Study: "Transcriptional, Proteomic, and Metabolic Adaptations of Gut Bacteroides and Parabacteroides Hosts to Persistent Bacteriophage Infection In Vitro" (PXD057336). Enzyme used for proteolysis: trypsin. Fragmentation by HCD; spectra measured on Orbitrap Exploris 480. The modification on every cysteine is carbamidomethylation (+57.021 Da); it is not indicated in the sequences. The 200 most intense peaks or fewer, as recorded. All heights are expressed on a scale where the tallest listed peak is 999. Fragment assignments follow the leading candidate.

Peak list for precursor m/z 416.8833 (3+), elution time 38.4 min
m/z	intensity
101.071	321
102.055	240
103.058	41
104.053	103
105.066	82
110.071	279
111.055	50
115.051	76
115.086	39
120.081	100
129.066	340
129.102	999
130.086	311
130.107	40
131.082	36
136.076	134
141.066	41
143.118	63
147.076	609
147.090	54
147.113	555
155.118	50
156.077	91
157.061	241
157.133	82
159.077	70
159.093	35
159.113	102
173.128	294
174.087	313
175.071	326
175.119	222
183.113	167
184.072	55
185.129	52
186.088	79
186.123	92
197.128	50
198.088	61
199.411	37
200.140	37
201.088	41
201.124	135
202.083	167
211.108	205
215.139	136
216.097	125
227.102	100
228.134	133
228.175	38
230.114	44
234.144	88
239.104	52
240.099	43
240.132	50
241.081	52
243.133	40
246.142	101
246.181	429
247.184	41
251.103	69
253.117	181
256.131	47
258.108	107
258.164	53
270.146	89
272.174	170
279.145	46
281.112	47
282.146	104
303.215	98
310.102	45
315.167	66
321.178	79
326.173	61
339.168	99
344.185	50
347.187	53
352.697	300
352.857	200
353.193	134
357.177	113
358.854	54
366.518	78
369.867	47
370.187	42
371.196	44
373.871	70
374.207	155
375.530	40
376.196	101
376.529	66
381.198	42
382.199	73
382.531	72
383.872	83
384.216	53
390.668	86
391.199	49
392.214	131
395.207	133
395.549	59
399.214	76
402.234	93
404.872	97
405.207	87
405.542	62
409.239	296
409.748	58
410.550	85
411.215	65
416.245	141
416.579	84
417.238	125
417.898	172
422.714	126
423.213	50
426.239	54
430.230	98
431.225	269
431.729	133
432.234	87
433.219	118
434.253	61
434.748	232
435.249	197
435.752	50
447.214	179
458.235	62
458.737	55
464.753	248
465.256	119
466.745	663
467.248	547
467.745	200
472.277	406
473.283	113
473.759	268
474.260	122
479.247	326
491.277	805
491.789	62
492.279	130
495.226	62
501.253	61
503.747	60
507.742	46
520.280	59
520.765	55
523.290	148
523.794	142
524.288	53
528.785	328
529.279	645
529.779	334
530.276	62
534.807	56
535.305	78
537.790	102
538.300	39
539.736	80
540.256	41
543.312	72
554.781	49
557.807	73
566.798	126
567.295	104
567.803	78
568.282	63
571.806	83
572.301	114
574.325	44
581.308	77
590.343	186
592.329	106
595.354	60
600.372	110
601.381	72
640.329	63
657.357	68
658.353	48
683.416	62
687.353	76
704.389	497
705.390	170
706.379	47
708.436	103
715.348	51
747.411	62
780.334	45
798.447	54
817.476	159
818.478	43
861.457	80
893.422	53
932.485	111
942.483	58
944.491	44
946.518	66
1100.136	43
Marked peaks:
175.12 y1 +R
303.22 y2 +K
434.25 y3 +M
491.28 y4 +G
246.14 y4++
590.34 y5 +V
704.39 y6 +N
352.70 y6++
817.48 y7 +I
409.24 y7++
946.52 y8 +E
473.76 y8++
537.79 y9++ +Q
581.31 y10++ +S
175.07 b2 +SS
416.25 y3-H2O
344.19 y6-NH3++
464.75 y8-H2O++
528.79 y9-H2O++
529.28 y9-NH3++
572.30 y10-H2O++
157.06 b2-H2O
147.08 a2
339.17 int(EIN-H2O)
357.18 int(EIN)
371.20 int(QEI)
101.07 immonium Q
102.06 immonium E
104.05 immonium M
103.06 immonium E iso1
465.26 y8-H2O++ iso1
474.26 y8++ iso1
492.28 y4 iso1
529.78 y9-NH3++ iso1
530.28 y9-NH3++ iso2
705.39 y6 iso1
818.48 y7 iso1
First choice: SSQEINVGMKR
Probability: 99%
Mods: none
Molecular formula: C50H89N17O18S
Calculated mass: 1247.6292 Da
Intensity explained: 31%
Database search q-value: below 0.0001
Precursor neutral mass: 1247.628 Da
Further peaks fit a co-eluting peptide: TKEALNLSASSK, charge 3, m/z 416.90; its peaks: y1 147.11, y2 234.14, y3 321.18, y4 392.21, b4 430.23, y5 479.25, b5 543.31, y6 592.33, b6 657.36, y7 706.38